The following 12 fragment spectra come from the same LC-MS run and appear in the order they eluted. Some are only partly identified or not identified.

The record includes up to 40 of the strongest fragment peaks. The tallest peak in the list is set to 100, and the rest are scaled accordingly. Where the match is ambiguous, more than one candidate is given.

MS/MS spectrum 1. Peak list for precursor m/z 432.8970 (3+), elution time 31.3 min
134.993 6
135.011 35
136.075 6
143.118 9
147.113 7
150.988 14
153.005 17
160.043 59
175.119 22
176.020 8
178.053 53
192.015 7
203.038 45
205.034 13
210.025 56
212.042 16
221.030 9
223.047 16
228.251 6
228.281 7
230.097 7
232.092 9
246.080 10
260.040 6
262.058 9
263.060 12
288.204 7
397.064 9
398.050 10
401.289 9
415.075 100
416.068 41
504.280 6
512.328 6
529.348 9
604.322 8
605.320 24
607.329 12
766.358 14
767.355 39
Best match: GHKDEAEQLLR at M+1 [favoured, 75%] or anything else [outside chance, 25%]
Precursor neutral mass: 1295.669 Da (M+1 peak)
Ions assigned:
y1: 175.119
y2: 288.204
y3: 401.289
y4-NH3: 512.328
y4: 529.348

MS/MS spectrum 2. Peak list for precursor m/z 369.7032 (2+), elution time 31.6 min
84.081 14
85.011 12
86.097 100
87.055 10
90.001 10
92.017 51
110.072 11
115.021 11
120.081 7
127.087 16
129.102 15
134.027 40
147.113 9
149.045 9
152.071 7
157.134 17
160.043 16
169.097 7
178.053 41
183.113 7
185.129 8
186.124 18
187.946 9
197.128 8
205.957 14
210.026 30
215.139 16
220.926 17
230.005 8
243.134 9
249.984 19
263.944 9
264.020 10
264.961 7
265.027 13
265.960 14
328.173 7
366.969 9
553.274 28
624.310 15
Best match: none found
Precursor neutral mass: 737.392 Da

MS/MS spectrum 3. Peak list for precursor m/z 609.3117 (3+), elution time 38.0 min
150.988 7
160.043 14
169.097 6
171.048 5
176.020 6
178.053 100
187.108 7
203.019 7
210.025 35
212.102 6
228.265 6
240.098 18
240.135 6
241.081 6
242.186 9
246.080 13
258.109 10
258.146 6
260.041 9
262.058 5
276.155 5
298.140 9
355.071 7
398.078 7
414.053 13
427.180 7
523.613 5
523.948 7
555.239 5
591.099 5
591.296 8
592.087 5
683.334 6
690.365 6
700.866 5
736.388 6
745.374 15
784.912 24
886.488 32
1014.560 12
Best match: EQPAEEQKPVVSEVEK [secure, 99%]
Calculated mass: 1824.9105 Da; Intensity explained: 36%; Backbone bonds with an ion: 8 of 15; Precursor neutral mass: 1824.913 Da; Order taken from the database: E1-Q2, E6-K8, P9-V10, S12-V14, E15-K16
Ions assigned:
b2-H2O: 240.098
b2-NH3: 241.081
b2: 258.109
y2-H2O: 258.146
y2: 276.155
int(PAE): 298.140
int(PAEE): 427.180
y14+++: 523.613
y14+++ isotope: 523.948
b5: 555.239
y5: 591.296
int(PAEEQK): 683.334
y6: 690.365
y12++: 700.866
y13++: 736.388
y14++: 784.912
y8: 886.488

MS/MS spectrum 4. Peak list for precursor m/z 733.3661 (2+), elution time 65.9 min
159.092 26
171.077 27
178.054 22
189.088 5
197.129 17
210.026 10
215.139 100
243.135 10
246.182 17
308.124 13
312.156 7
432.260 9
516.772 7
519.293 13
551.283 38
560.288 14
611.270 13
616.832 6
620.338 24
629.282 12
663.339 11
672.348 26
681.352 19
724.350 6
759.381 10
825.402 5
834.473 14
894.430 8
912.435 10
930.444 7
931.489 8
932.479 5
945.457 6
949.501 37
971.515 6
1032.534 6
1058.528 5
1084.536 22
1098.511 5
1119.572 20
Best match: SGYVLDAPNGAC(cam)IK at M+1 [favoured, 75%] or anything else [outside chance, 25%]
Precursor neutral mass: 1464.718 Da (M+1 peak)
Ions assigned:
b3: 308.124
p-NH3++: 724.350
y7: 759.381
y9: 945.457
y10: 1058.528

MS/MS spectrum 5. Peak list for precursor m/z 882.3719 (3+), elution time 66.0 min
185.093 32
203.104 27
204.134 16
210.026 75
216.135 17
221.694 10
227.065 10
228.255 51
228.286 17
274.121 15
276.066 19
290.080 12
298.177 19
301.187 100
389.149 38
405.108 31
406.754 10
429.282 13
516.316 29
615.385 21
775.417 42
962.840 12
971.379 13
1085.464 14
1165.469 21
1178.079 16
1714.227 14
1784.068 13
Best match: TTLC(cam)DLC(cam)EDEDC(cam)EDIC(cam)VSKPGK at M+1 [probable, 90%]
Calculated mass: 2643.0809 Da; Intensity explained: 61%; Backbone bonds with an ion: 7 of 21; Precursor neutral mass: 2644.094 Da (M+1 peak); Order taken from the database: L3-I15, G21-K22
Ions assigned:
b2-H2O: 185.093
b2: 203.104
y2: 204.134
int(SK): 216.135
int(LC(cam)): 274.121
int(C(cam)D): 276.066
int(C(cam)E): 290.080
b3-H2O: 298.177
y3: 301.187
int(LC(cam)D): 389.149
int(C(cam)ED): 405.108
y4: 429.282
y5: 516.316
y6: 615.385
y7: 775.417

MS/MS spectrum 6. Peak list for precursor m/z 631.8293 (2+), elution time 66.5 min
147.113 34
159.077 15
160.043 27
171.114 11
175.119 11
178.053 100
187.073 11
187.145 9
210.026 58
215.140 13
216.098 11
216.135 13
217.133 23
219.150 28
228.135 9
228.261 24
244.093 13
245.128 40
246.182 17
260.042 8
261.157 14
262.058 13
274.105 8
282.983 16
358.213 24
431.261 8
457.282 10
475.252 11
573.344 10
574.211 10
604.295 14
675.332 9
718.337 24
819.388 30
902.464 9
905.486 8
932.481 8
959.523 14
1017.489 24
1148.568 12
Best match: LGGETNMVEALK at M+1 [favoured, 80%] or anything else [outside chance, 20%]
Precursor neutral mass: 1261.644 Da (M+1 peak)
Ions assigned:
y1: 147.113
b2: 171.114
b3: 228.135
y8: 905.486
y9-NH3: 1017.489
y11: 1148.568

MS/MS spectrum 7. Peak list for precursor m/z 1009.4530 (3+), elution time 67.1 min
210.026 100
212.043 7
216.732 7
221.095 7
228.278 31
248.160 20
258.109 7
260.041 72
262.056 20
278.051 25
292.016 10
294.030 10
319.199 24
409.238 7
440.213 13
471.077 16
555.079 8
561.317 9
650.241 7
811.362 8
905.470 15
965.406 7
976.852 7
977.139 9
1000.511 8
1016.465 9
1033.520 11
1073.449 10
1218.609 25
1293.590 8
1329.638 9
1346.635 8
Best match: YGNPGGLDAGGADFDSGQQGQQSEQELATK at M+1 [favoured, 80%] or YGN(deam)PGGLDAGGADFDSGQQGQQSEQELATK [outside chance, 5%] or anything else [outside chance, 15%]
Precursor neutral mass: 3025.337 Da (M+1 peak)
Ions assigned for the first candidate:
b2: 221.095
y2: 248.160
y3: 319.199
int(PGGLD): 440.213
y5: 561.317
y8: 905.470
y9: 1033.520
y11: 1218.609
y12-NH3: 1329.638
y12: 1346.635

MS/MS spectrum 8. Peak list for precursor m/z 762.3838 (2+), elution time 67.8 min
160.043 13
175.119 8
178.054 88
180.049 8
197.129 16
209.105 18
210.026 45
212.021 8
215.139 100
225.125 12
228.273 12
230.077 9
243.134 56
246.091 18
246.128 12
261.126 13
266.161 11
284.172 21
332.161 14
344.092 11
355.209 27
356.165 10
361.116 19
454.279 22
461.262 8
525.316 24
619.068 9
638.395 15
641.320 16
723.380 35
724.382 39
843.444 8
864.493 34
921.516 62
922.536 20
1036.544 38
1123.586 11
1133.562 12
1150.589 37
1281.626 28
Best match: EIMNDGPELAVAHK [secure, 99%]
Calculated mass: 1522.7450 Da; Intensity explained: 62%; Backbone bonds with an ion: 10 of 13; Precursor neutral mass: 1522.753 Da; Order taken from the database: E1-I2, P7-E8, H13-K14
Ions assigned:
int(AH): 209.105
a2: 215.139
b2-H2O: 225.125
int(ND): 230.077
b2: 243.134
int(MN): 246.091
y2-H2O: 266.161
y2: 284.172
y3: 355.209
b3-H2O: 356.165
int(MND): 361.116
y4: 454.279
y9++: 461.262
y5: 525.316
y6: 638.395
y12++: 641.320
y8: 864.493
y9: 921.516
y10: 1036.544
y11-NH3: 1133.562
y11: 1150.589
y12: 1281.626

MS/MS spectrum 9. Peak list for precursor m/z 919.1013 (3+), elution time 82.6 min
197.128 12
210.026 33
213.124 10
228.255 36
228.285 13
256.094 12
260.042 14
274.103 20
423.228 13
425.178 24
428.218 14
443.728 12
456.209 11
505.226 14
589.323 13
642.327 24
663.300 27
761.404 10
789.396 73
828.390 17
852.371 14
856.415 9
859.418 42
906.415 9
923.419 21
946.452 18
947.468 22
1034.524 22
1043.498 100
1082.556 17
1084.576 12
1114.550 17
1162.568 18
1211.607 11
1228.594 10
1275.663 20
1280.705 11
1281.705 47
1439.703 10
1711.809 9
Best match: LLDHYFPPVEGEENAPSPVSADENK at M+1 [secure, 99%]
Calculated mass: 2753.2821 Da; Intensity explained: 54%; Backbone bonds with an ion: 12 of 24; Precursor neutral mass: 2754.282 Da (M+1 peak); Order taken from the database: L1-Y5, P8-V9, G11-E13, P18-V19, S20-A21, D22-K25
Ions assigned:
int(PV): 197.128
int(SAD-H2O): 256.094
int(SAD): 274.103
int(PPVE): 423.228
b7++: 443.728
y4: 505.226
b5: 642.327
y6: 663.300
a6: 761.404
b6: 789.396
b15++: 856.415
y8: 859.418
y9: 946.452
y10: 1043.498
b9: 1082.556
y11: 1114.550
b10: 1211.607
y12: 1228.594
b15: 1711.809

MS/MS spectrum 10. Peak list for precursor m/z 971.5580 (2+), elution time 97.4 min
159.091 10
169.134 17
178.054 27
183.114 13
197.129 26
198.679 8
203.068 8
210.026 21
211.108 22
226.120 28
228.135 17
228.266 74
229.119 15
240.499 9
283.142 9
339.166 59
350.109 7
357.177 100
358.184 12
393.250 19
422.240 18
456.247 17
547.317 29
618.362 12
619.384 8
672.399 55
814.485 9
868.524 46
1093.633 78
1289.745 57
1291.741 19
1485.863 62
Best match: EVQVPVPVPQPVPVEVTK at M+1 [probable, 90%]
Calculated mass: 1940.0983 Da; Intensity explained: 74%; Backbone bonds with an ion: 7 of 17; Precursor neutral mass: 1941.101 Da (M+1 peak); Order taken from the database: E1-V2, P5-V6, P7-V8, P9-Q10, P11-V12, P13-K18
Ions assigned:
int(VP-CO): 169.134
int(VP): 197.129
b2-H2O: 211.108
int(PQ): 226.120
int(VQ): 228.135
b2: 229.119
b3-H2O: 339.166
b3: 357.177
int(VPVP): 393.250
int(PVPQ): 422.240
b4: 456.247
y10++: 547.317
int(PVPVPQ): 618.362
y6: 672.399
y8: 868.524
y10: 1093.633
y12: 1289.745
y14: 1485.863

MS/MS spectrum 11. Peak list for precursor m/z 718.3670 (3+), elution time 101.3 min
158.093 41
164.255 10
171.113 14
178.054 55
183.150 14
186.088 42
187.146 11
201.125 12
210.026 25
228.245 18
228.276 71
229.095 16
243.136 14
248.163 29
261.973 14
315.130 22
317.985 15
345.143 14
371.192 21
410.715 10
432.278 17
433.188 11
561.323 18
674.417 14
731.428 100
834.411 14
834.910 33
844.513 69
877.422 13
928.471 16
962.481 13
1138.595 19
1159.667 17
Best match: NAEGGFTSTQDTVLGLEALTK at M+1 [probable, 90%]
Calculated mass: 2151.0695 Da; Intensity explained: 54%; Backbone bonds with an ion: 9 of 20; Precursor neutral mass: 2152.079 Da (M+1 peak); Order taken from the database: N1-A2, G4-Q10, D11-V13, A18-L19, T20-K21
Ions assigned:
a2: 158.093
int(LG): 171.113
b2: 186.088
int(TV): 201.125
int(LE): 243.136
y2: 248.163
b3: 315.130
int(TQD): 345.143
int(GLEA): 371.192
y4: 432.278
y5: 561.323
y6: 674.417
y7: 731.428
y8: 844.513
y11: 1159.667

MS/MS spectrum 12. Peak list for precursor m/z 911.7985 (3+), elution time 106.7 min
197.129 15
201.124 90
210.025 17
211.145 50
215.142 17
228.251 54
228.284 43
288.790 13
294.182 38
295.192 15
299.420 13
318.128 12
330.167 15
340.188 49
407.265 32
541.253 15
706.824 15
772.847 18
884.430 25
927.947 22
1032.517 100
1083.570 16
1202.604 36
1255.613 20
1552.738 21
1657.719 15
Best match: TVEPLEPLSTLC(cam)HGDFTSNNILFK at M+1 [probable, 90%]
Calculated mass: 2731.3527 Da; Intensity explained: 52%; Backbone bonds with an ion: 5 of 23; Precursor neutral mass: 2732.374 Da (M+1 peak); Order taken from the database: T1-V2, P4-E6, P7-I21, F23-K24
Ions assigned:
int(TL-H2O): 197.129
b2: 201.124
int(PL): 211.145
int(TL): 215.142
y2: 294.182
b3: 330.167
int(EPL): 340.188
y3: 407.265
y18++: 1032.517

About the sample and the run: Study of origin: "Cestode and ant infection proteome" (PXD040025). The sample originates from Temnothorax nylanderi. Enzyme used for proteolysis: trypsin. The spectra come from Q Exactive HF, and fragmentation was by HCD.